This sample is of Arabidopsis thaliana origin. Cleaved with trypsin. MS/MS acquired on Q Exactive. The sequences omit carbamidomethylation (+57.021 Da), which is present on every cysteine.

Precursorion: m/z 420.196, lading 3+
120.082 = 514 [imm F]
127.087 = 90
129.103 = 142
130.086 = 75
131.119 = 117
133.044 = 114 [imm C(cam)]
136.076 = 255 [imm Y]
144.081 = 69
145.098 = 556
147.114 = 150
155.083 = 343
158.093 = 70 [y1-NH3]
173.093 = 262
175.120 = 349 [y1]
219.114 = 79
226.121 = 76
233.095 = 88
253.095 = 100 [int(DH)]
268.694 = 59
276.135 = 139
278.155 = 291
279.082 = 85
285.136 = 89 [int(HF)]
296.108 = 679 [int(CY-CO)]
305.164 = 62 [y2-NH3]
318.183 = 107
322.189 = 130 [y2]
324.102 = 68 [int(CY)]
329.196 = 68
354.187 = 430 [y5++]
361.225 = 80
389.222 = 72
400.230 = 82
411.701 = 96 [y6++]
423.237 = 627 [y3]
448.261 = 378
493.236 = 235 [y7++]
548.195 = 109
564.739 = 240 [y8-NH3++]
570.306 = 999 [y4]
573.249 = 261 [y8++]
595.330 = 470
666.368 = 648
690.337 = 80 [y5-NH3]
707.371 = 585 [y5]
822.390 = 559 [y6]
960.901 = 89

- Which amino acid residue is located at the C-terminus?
  That is arginine (R).

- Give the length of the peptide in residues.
  Length: 9 residues.

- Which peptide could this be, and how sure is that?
  ICYDHFTFR (99%)